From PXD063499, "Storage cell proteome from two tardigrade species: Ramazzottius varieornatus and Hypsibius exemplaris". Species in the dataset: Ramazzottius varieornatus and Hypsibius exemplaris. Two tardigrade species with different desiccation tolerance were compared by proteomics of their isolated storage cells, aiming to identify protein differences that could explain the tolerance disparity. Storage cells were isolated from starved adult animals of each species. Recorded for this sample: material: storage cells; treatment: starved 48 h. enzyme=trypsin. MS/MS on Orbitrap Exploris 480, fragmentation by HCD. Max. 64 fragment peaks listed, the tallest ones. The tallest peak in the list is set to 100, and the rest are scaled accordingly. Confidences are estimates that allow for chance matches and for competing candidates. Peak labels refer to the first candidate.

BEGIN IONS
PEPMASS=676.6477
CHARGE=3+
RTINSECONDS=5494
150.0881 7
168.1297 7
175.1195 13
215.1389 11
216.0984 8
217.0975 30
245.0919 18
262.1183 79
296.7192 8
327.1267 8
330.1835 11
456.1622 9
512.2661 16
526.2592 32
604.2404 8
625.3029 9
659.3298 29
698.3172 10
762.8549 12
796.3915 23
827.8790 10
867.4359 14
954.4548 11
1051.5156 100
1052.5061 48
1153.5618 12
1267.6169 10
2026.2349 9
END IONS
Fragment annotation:
y1 +R 175.12
y3 +FW(kyn) 512.27
y4 +F 659.33
y5 +H 796.39
y6 +A 867.44
y7 +S 954.45
y8 +P 1051.52
y8++ 526.26
y11++ +ENT 698.32
y12++ +E 762.85
b2 +FN 262.12
y10-NH3++ 625.30
b2-NH3 245.09
internal-NT 216.10
Proposed sequence: FNLEEENTPSAHFFW(kyn)R (90%)
PTMs: oxidation to kynurenine on W15
Molecular formula: C93H126N24O28
Calculated monoisotopic mass: 2026.9173 Da
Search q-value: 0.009
Source protein: Vitellogenin domain-containing protein (RvY_01091-1, A0A1D1UL60)
Species: Ramazzottius varieornatus
Observed mass: 2026.921 Da
Residues the ladder does not order: F1-N2, L3-E4, E6-T8, F14-W15